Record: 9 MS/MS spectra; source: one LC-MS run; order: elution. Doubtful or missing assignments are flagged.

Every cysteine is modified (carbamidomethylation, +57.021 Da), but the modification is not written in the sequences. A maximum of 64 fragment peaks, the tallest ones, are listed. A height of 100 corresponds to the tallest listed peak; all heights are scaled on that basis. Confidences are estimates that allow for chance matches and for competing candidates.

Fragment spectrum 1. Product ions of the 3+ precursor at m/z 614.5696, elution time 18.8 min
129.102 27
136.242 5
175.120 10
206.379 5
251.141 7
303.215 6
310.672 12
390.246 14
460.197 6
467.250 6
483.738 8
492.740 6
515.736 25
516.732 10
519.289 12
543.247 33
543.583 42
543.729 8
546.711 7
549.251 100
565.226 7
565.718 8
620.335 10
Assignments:
m/z 175.120: y1 +R
m/z 303.215: y2 +K
m/z 390.246: y3 +S
m/z 519.289: y4 +E
m/z 620.335: y5 +T
m/z 310.672: y5 2+
m/z 251.141: y4-H2O 2+
Best hit: KAQTNDS[Phospho]DS[Phospho]DTESKR (low); or KAQT[Phospho]NDS[Phospho]DSDTESKR (very low); or KAQT[Phospho]NDSDS[Phospho]DTESKR (very low)
Protein's organism: Homo sapiens

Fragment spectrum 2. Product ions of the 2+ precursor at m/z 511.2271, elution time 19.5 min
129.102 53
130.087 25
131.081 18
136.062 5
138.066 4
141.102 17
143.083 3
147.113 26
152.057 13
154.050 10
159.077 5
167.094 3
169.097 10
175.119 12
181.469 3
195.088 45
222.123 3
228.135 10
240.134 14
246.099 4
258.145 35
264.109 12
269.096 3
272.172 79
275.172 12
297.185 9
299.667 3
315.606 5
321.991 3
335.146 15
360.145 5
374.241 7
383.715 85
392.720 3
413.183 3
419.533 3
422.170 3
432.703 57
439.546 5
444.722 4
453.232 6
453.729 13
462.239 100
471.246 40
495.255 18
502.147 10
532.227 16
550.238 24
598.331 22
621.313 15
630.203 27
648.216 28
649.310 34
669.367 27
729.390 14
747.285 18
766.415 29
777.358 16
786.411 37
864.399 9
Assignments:
m/z 147.113: y1 +K
m/z 275.172: y2 +Q
m/z 374.241: y3 +V
m/z 195.088: b2 +HG
m/z 648.216: b6
m/z 747.285: b7 +V
m/z 129.102: y1-H2O
m/z 130.087: y1-NH3
m/z 258.145: y2-NH3
m/z 729.390: y7-H3PO4
m/z 786.411: y8-H3PO4
m/z 264.109: b3-H3PO4
m/z 335.146: b4-H3PO4
m/z 502.147: b5-H2O
m/z 550.238: b6-H3PO4
m/z 630.203: b6-H2O
m/z 315.606: b6-H2O 2+
m/z 649.310: b7-H3PO4
m/z 777.358: b8-H3PO4
m/z 167.094: a2
m/z 462.239: prec-H3PO4 2+
m/z 131.081: AS-CO internal
m/z 159.077: AS internal
m/z 228.135: QV internal
Best hit: HGS[Phospho]ASQVQK (high)
Mods: phosphorylation on S3 | Chemical formula: C38H65N14O17P | Mass error: +0.7 ppm | Cleavages seen: 4 of 8 | Protein's organism: Homo sapiens

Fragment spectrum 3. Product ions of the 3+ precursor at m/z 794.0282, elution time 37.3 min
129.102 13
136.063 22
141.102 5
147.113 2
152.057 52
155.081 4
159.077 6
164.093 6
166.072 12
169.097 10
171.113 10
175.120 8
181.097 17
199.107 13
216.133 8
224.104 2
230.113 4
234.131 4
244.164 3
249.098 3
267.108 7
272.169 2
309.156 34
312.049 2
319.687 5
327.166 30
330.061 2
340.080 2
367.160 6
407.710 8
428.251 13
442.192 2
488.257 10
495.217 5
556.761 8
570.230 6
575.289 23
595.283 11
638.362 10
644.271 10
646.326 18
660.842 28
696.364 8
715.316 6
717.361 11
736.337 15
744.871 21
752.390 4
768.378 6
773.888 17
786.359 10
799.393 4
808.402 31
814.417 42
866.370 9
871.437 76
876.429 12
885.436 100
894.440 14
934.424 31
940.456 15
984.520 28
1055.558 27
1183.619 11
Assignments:
m/z 175.120: y1 +R
m/z 488.257: y5
m/z 575.289: y6 +S
m/z 646.326: y7 +A
m/z 717.361: y8 +A
m/z 814.417: y9 +P
m/z 407.710: y9 2+
m/z 871.437: y10 +G
m/z 984.520: y11 +L
m/z 1055.558: y12 +A
m/z 1183.619: y13 +Q
m/z 660.842: y14 2+ +H
m/z 773.888: y16 2+ +PE
m/z 934.424: y19 2+ +PGS[Phospho]
m/z 808.402: y17-H3PO4 2+
m/z 885.436: y19-H3PO4 2+
m/z 367.160: b4-H2O
m/z 495.217: b5-H2O
m/z 159.077: a2
m/z 141.102: AP-CO internal
m/z 155.081: PG internal
m/z 169.097: AP internal
m/z 171.113: LG internal
m/z 181.097: PT-H2O internal
m/z 199.107: PT internal
m/z 230.113: TQ internal
m/z 249.098: EH-H2O internal
m/z 267.108: EH internal
m/z 309.156: PTQ-H2O internal
m/z 327.166: PTQ internal
Best hit: DAPTQPGS[Phospho]PEHQALGPAASGAQGR (high)
Mods: phosphorylation on S8 | Chemical formula: C95H151N32O38P | Mass error: +1.0 ppm | Cleavages seen: 13 of 23 | Protein's organism: Homo sapiens

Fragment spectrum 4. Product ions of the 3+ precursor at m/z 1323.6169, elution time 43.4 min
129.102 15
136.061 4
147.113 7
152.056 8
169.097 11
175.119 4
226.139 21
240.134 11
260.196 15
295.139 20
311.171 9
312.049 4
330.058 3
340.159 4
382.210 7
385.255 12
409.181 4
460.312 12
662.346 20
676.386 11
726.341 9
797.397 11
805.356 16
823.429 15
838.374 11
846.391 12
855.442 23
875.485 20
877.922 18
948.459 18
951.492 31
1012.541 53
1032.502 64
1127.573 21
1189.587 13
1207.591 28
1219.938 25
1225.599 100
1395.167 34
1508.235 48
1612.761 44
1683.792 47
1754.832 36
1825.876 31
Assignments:
m/z 147.113: y1 +K
m/z 260.196: y2 +L
m/z 460.312: y4 +SI
m/z 676.386: y6 +SE
m/z 875.485: y8 +AQ
m/z 1012.541: y9 +H
m/z 1127.573: y10 +D
m/z 662.346: y12 2+ +PV
m/z 1612.761: y14 +CE
m/z 1683.792: y15 +A
m/z 1754.832: y16 +A
m/z 877.922: y16 2+
m/z 1825.876: y17 +A
m/z 1508.235: y29 2+
m/z 1219.938: y35 3+
m/z 129.102: y1-H2O
m/z 169.097: PA internal
m/z 240.134: PAA internal
m/z 311.171: PAAA internal
m/z 340.159: PQN internal
m/z 382.210: PAAAA internal
Best hit: GSS[Phospho]PQNTTTPKPSVEGQQPAAAAACEPVDHAQSESILK (low); or GSSPQNTTT[Phospho]PKPSVEGQQPAAAAACEPVDHAQSESILK (very low); or GSSPQNT[Phospho]TTPKPSVEGQQPAAAAACEPVDHAQSESILK (very low); or GS[Phospho]SPQNTTTPKPSVEGQQPAAAAACEPVDHAQSESILK (very low)
Protein's organism: Homo sapiens

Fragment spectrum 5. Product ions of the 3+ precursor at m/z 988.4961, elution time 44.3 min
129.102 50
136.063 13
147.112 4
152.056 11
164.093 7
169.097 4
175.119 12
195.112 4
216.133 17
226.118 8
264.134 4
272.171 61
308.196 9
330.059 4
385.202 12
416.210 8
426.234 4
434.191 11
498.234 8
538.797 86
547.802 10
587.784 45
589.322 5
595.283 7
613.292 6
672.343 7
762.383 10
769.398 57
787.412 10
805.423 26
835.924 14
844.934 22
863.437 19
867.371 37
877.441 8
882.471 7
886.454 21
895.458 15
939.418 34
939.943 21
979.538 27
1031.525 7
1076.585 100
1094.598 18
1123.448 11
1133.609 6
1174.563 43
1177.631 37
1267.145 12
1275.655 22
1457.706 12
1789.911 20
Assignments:
m/z 175.119: y1 +R
m/z 272.171: y2 +P
m/z 867.371: y7
m/z 434.191: y7 2+
m/z 1174.563: y10 +PPL
m/z 587.784: y10 2+
m/z 1076.585: b10
m/z 538.797: b10 2+
m/z 1177.631: b11 +T
m/z 589.322: b11 2+
m/z 844.934: b16 2+
m/z 1789.911: b17 +T
m/z 895.458: b17 2+
m/z 672.343: y6-H3PO4
m/z 769.398: y7-H3PO4
m/z 385.202: y7-H3PO4 2+
m/z 882.471: y8-H3PO4
m/z 979.538: y9-H3PO4
m/z 169.097: b2-H2O
m/z 426.234: b8-NH3 2+
m/z 835.924: b16-H2O 2+
m/z 886.454: b17-H2O 2+
m/z 195.112: PP internal
m/z 216.133: SK internal
m/z 308.196: PPL internal
m/z 613.292: PASQQT internal
Best hit: VSKPSQLQAHTPASQQTPPLPPYAS[Phospho]PR (fairly high)
Mods: phosphorylation on S25 | Chemical formula: C128H204N37O42P | Mass error: -1.3 ppm | Cleavages seen: 7 of 26 | Protein's organism: Homo sapiens

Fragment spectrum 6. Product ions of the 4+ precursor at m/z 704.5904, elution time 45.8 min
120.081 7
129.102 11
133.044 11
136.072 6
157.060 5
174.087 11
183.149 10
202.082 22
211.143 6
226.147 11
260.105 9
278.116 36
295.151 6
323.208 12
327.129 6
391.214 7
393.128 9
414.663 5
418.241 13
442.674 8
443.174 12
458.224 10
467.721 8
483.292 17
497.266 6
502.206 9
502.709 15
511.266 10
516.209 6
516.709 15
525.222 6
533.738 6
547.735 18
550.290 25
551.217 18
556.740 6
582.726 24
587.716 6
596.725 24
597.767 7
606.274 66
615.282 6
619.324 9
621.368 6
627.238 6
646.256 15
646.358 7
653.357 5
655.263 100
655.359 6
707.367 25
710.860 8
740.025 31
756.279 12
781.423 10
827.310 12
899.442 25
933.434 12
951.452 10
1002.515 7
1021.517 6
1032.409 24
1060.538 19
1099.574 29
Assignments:
m/z 418.241: y4
m/z 646.358: y6 +LD
m/z 1002.515: y10
m/z 1099.574: y11 +P
m/z 550.290: y11 2+
m/z 710.860: y14 2+ +PSH
m/z 740.025: y22 3+
m/z 202.082: b2 +NS
m/z 899.442: y19-H3PO4 2+
m/z 1060.538: y22-H3PO4 2+
m/z 174.087: a2
m/z 323.208: PPK internal
Best hit: NSGEPLPPKPGPGS[Phospho]PSHPGALDLDGVSR (fairly high)
Mods: phosphorylation on S14 | Chemical formula: C118H188N35O43P | Mass error: -0.5 ppm | Cleavages seen: 7 of 27 | Protein's organism: Homo sapiens

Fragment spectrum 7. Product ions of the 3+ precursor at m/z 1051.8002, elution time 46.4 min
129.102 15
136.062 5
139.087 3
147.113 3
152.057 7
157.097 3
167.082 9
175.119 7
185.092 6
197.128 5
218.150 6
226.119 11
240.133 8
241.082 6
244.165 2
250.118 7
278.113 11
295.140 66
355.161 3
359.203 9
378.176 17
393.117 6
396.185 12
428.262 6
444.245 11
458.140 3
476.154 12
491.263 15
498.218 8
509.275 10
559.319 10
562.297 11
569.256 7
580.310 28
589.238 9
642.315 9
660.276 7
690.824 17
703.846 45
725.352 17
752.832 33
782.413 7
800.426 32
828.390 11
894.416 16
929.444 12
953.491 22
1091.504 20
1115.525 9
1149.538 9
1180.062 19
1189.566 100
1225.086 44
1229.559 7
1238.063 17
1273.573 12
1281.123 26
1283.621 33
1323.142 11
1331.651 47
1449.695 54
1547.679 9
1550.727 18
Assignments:
m/z 147.113: y1 +K
m/z 218.150: y2 +A
m/z 444.245: y4 +PE
m/z 800.426: y7 +ARE
m/z 1115.525: y10 +AED
m/z 1283.621: y12 +PA
m/z 642.315: y12 2+
m/z 1547.679: y14 +PS[Phospho]
m/z 393.117: b3 +S[Phospho]PQ
m/z 129.102: y1-H2O
m/z 782.413: y7-H2O
m/z 1449.695: y14-H3PO4
m/z 725.352: y14-H3PO4 2+
m/z 1091.504: y21-H3PO4 2+
m/z 1189.566: y23-H3PO4 2+
m/z 1229.559: y23-H2O 2+
m/z 1225.086: y24-H3PO4 2+
m/z 167.082: b2-H3PO4
m/z 295.140: b3-H3PO4
m/z 396.185: b4-H3PO4
m/z 476.154: b4-H2O
m/z 509.275: b5-H3PO4
m/z 589.238: b5-H2O
m/z 580.310: b6-H3PO4
m/z 660.276: b6-H2O
m/z 157.097: VG internal
m/z 197.128: PV internal
m/z 226.119: PQ internal
m/z 240.133: PAA internal
m/z 498.218: PVGED internal
m/z 569.256: PVGEDA internal
Best hit: S[Phospho]PQTLAPVGEDAMKTPS[Phospho]PAAEDAREPEAK (high)
Mods: phosphorylation on S1 and phosphorylation on S17 | Chemical formula: C126H207N35O53P2S | Mass error: +0.4 ppm | Cleavages seen: 8 of 28 | Protein's organism: Homo sapiens

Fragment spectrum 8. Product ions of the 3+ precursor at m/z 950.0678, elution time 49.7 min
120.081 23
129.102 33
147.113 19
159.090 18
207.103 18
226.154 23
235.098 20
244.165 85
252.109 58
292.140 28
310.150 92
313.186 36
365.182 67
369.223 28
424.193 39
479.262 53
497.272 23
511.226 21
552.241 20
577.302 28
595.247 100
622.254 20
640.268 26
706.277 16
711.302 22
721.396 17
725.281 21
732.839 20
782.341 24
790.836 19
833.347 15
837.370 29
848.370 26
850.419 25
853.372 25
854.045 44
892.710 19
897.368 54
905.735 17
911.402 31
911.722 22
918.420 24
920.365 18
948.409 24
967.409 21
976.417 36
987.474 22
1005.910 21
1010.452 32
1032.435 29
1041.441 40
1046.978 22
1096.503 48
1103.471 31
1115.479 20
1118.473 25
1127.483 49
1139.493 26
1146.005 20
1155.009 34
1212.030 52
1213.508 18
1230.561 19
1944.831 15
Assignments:
m/z 147.113: y1 +K
m/z 244.165: y2 +P
m/z 595.247: y5 +PSS[Phospho]
m/z 837.370: y7 +LE
m/z 1103.471: y9 +HE
m/z 552.241: y9 2+
m/z 790.836: y13 2+
m/z 976.417: y16 2+ +LEE
m/z 892.710: y23 3+
m/z 310.150: b3 +TAH
m/z 424.193: b4 +N
m/z 511.226: b5 +S
m/z 640.268: b6 +E
m/z 711.302: b7 +A
m/z 782.341: b8 +A
m/z 897.368: b9 +D
m/z 1010.452: b10 +L
m/z 1139.493: b11 +E
m/z 1127.483: b20 2+
m/z 129.102: y1-H2O
m/z 226.154: y2-H2O
m/z 313.186: y3-H3PO4
m/z 497.272: y5-H3PO4
m/z 706.277: y6-H2O
m/z 948.409: y8-H2O
m/z 967.409: y16-H2O 2+
m/z 292.140: b3-H2O
m/z 622.254: b6-H2O
m/z 1118.473: b20-H2O 2+
m/z 252.109: HN internal
m/z 120.081: Imm-F
Best hit: TAHNSEAADLEESFNEHELEPSS[Phospho]PK (high)
Mods: phosphorylation on S23 | Chemical formula: C116H175N32O50P | Mass error: -2.0 ppm | Cleavages seen: 16 of 24 | Protein's organism: Homo sapiens

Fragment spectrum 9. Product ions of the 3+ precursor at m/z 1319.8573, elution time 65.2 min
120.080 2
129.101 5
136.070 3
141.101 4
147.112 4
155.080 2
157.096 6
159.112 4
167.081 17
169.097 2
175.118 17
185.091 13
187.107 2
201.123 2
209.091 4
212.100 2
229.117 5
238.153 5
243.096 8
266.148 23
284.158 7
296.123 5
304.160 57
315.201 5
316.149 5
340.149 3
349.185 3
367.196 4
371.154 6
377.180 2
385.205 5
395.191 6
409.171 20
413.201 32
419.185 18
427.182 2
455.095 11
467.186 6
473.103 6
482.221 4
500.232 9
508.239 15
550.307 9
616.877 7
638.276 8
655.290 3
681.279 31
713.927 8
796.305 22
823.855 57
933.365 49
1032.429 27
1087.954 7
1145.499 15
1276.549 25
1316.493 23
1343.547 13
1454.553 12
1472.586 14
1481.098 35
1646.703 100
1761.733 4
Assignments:
m/z 175.118: y1 +R
m/z 304.160: y2 +E
m/z 419.185: y3 +D
m/z 681.279: y5 +FD
m/z 796.305: y6 +D
m/z 933.365: y7 +H
m/z 467.186: y7 2+
m/z 1032.429: y8 +V
m/z 1276.549: y10 +ML
m/z 1646.703: y14
m/z 823.855: y14 2+
m/z 1761.733: y15 +D
m/z 1087.954: y18 2+ +HEF
m/z 243.096: b2 +[Acetyl]-AE
m/z 340.149: b3 +P
m/z 427.182: b4 +S
m/z 655.290: b6 +VE
m/z 1472.586: y27-H3PO4 2+
m/z 409.171: b4-H2O
m/z 508.239: b5-H2O
m/z 1454.553: b28-H2O 2+
m/z 155.080: PG internal
m/z 157.096: PS-CO internal
m/z 159.112: SV-CO internal
m/z 167.081: PS-H2O internal
m/z 169.097: SV-H2O internal
m/z 185.091: PS internal
m/z 187.107: SV internal
m/z 201.123: VE-CO internal
m/z 212.100: PGG internal
m/z 229.117: VE internal
m/z 266.148: PSV-H2O internal
m/z 284.158: PSV internal
m/z 316.149: SVE internal
m/z 371.154: DPSA internal
m/z 413.201: EPSV internal
m/z 500.232: PSVES internal
m/z 120.080: Imm-F
Best hit: [Acetyl]-AEPSVESSSPGGSATS[Phospho]DDHEFDPSADMLVHDFDDER (very low); or [Acetyl]-AEPSVESSSPGGS[Phospho]ATSDDHEFDPSADMLVHDFDDER (very low); or [Acetyl]-AEPSVESSS[Phospho]PGGSATSDDHEFDPSADMLVHDFDDER (very low); or [Acetyl]-AEPSVESSSPGGSAT[Phospho]SDDHEFDPSADMLVHDFDDER (very low)

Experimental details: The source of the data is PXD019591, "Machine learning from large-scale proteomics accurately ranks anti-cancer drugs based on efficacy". The biological material was derived from Homo sapiens. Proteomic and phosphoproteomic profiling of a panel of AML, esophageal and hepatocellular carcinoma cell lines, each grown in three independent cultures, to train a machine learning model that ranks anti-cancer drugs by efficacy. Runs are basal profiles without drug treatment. Urea lysis, trypsin digestion, Oasis HLB desalting, TiO2 phosphopeptide enrichment; LC-MS/MS on Dionex UltiMate 3000 with Q Exactive Plus, 60 min gradient, data-dependent HCD acquisition. Conditions of this sample: material: cancer cell line. The protease here was trypsin. The data come from Q Exactive Plus.